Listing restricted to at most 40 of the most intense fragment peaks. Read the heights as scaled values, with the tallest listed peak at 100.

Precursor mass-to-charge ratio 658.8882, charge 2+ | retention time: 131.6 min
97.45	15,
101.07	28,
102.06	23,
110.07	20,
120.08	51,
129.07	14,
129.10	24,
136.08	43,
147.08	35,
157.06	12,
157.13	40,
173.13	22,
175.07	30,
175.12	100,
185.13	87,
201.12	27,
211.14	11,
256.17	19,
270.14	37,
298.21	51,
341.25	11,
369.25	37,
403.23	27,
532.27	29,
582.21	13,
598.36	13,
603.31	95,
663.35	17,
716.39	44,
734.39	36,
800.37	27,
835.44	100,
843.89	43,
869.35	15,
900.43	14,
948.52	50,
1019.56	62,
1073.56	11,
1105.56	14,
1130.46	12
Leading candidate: LAIAITANFINR (firm, 99%)
Mods: none; Chemical formula: C60H101N17O16; Calculated monoisotopic mass: 1315.7612 Da; Precursor mass error: +0.5 ppm; Matched intensity: 49%; Cleavages seen: 7 of 11; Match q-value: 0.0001; Observed mass: 1315.762 Da
Peaks accounted for:
97.45	15 <n/a>,
101.07	28 <n/a>,
102.06	23 <n/a>,
110.07	20 <n/a>,
120.08	51 <immonium F>,
129.07	14 <n/a>,
129.10	24 <n/a>,
136.08	43 <n/a>,
147.08	35 <n/a>,
157.06	12 <n/a>,
157.13	40 <a2>,
173.13	22 <n/a>,
175.07	30 <n/a>,
175.12	100 <y1>,
185.13	87 <b2>,
201.12	27 <n/a>,
211.14	11 <n/a>,
256.17	19 <internal AIA>,
270.14	37 <n/a>,
298.21	51 <b3>,
341.25	11 <a4>,
369.25	37 <b4>,
403.23	27 <n/a>,
532.27	29 <n/a>,
582.21	13 <n/a>,
598.36	13 <n/a>,
603.31	95 <n/a>,
663.35	17 <y5>,
716.39	44 <n/a>,
734.39	36 <y6>,
800.37	27 <n/a>,
835.44	100 <y7>,
843.89	43 <n/a>,
869.35	15 <n/a>,
900.43	14 <n/a>,
948.52	50 <y8>,
1019.56	62 <y9>,
1073.56	11 <n/a>,
1105.56	14 <n/a>,
1130.46	12 <n/a>

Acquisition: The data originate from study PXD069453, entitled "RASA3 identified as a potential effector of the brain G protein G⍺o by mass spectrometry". Biological source: Mus musculus. Experimental condition: material: whole brain lysate immunoprecipitate; treatment: control IgG IP; extract: gel plug in-gel tryptic digest. The proteins were cleaved with trypsin. Precursors were fragmented using HCD; instrument: Q Exactive Plus.